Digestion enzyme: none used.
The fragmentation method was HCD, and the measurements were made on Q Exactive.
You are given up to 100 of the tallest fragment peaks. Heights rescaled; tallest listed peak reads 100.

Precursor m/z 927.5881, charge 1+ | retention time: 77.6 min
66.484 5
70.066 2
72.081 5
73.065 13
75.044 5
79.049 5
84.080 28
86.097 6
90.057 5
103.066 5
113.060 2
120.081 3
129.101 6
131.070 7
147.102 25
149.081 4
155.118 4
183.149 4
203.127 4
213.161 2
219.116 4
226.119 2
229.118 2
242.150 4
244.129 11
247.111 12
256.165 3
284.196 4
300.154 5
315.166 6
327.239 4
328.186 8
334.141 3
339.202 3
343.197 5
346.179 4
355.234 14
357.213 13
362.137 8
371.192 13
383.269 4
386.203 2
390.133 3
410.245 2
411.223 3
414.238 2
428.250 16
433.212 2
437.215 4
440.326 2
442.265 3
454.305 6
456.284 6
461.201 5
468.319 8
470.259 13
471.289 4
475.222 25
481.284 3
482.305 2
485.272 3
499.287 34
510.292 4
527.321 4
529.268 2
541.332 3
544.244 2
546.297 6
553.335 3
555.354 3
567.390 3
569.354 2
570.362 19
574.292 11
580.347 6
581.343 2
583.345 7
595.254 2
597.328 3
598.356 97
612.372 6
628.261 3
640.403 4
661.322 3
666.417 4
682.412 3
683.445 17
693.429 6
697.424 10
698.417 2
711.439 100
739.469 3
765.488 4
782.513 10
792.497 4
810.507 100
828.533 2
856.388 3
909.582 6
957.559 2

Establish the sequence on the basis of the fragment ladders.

The precursor at m/z 927.5881 with charge 1+ has a neutral mass of 926.581 Da.

Reading from the N-terminal end, the b series starts at a proton (1.007):
b2 244.129: +243.122 = a gap that could be D + K, or R + S
b3 357.213: +113.084 = L/I
b4 428.250: +71.037 = A
b5 499.287: +71.037 = A
b6 598.356: +99.069 = V
b7 711.439: +113.083 = L/I
b8 810.507: +99.068 = V
Delta (MH+ - H2O - last b): 99.07 = V

Combined: [243.122]LAAVLVV. These steps give only the mass of each gap. Leu and Ile weigh the same, so both are written L.

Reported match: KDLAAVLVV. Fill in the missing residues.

The gap of 243.122 is KD, calculated 243.122.
The whole peptide comes to 926.580 Da, against 926.581 measured.

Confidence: confident
Peak labels:
  72.081 V immonium
  84.080 K-NH3 immonium
  86.097 L/I immonium
  213.161 VL internal
  242.150 AAV internal
  244.129 b2
  256.165 LAA internal
  284.196 AVL internal
  300.154 DLA internal
  355.234 LAAV internal
  357.213 b3
  371.192 DLAA internal
  411.223 b4-NH3
  428.250 b4
  471.289 a5
  499.287 b5
  570.362 a6
  580.347 b6-H2O
  598.356 b6
  683.445 a7
  693.429 b7-H2O
  711.439 b7
  782.513 a8
  792.497 b8-H2O
  810.507 b8
  909.582 prec-H2O
Likely also present: LDVM[Oxidation]VSTF, 1+, precursor 927.45. Ions: b2 229.118, b3 328.186, b4 475.222, b5 574.292, b6 661.322